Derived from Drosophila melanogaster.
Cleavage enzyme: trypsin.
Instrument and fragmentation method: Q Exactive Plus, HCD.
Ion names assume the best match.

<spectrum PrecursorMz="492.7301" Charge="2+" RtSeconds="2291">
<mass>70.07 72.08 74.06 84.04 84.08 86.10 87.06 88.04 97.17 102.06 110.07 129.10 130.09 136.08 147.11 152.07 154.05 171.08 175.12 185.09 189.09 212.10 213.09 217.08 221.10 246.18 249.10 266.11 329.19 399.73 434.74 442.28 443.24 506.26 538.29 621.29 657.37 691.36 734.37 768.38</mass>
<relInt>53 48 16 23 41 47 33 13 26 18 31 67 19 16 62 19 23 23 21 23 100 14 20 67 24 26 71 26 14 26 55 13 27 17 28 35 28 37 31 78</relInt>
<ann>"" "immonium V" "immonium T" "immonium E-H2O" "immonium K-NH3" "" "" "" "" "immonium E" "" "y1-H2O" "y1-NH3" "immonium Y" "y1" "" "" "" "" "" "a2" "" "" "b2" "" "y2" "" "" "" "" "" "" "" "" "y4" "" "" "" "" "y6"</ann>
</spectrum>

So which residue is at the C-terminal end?
Lysine, written K.

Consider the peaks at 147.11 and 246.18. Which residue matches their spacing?
Here the gap is 99.07, a match for valine (V) with its residue mass of 99.07.

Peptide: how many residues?
Its length is 8 residues.

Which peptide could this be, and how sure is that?
SETEYEVK
ID confidence: confident, 98%

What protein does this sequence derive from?
Isoleucine--tRNA ligase, cytoplasmic (IleRS, Q8MSW0), residues 277 to 284.

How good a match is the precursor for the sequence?
We calculate m/z 492.7297, so the error is +0.9 ppm.